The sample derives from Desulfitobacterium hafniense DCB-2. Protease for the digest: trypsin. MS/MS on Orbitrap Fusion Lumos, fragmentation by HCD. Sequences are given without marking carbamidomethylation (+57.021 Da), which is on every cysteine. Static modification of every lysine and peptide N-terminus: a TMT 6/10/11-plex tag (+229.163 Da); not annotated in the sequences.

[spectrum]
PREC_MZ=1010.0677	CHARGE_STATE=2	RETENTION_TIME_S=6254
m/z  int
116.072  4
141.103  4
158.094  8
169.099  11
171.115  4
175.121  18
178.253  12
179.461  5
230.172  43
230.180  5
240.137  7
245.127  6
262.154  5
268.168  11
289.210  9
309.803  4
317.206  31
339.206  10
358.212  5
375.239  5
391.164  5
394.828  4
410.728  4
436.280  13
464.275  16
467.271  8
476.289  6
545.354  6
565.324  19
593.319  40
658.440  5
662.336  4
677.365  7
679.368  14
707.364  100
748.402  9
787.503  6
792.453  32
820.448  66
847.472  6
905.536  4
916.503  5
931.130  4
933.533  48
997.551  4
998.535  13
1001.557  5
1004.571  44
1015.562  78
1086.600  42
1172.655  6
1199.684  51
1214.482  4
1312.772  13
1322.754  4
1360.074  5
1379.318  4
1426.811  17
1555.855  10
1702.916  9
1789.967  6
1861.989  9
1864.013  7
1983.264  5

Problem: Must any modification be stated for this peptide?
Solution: Modifications to report: none.

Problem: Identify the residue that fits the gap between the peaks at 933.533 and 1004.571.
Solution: With a residue mass of 71.037, alanine (A) matches the gap of 71.038.

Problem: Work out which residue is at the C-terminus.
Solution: That is arginine (R).

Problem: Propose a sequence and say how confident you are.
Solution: SFENILAPAVASNTLSR (prob. 0.99)

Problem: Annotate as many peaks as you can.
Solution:
m/z 707.364: b4
m/z 1015.562: y10
m/z 820.448: b5
m/z 1199.684: y12
m/z 933.533: b6
m/z 1004.571: b7
m/z 230.172: intact tag
m/z 1086.600: y11
m/z 593.319: b3
m/z 792.453: a5
m/z 317.206: b1
m/z 565.324: a3
m/z 175.121: y1
m/z 1426.811: y14
m/z 464.275: b2
m/z 679.368: a4
m/z 998.535: y10-NH3
m/z 436.280: a2
m/z 1312.772: y13
m/z 169.099: int. AP
m/z 268.168: int. PAV
m/z 339.206: int. APAV
m/z 1555.855: y15
m/z 289.210: a1
m/z 748.402: y7
m/z 1702.916: y16
m/z 158.094: y1-NH3
m/z 240.137: int. APA
m/z 677.365: y6
m/z 847.472: y8
m/z 245.127: y2-NH3
m/z 476.289: y4
m/z 1172.655: b9
m/z 1001.557: prec-NH3^2+
m/z 358.212: y3-NH3
m/z 375.239: y3
m/z 262.154: y2
m/z 391.164: int. FEN
m/z 916.503: b6-NH3
m/z 905.536: a6
m/z 171.115: int. AV
m/z 997.551: y10-H2O
m/z 141.103: int. AP-CO

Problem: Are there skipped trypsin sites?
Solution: None present.

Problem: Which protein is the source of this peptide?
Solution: Restriction modification system DNA specificity domain protein (Dhaf_3951, B8FSH6), residues 210 to 226.

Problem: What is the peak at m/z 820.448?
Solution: m/z 820.448 represents b5, namely the first 5 residues (SFENI), charge 1+.

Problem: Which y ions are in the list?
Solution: y1, y2, y3, y4, y6, y7, y8, y10, y11, y12, y13, y14, y15 and y16.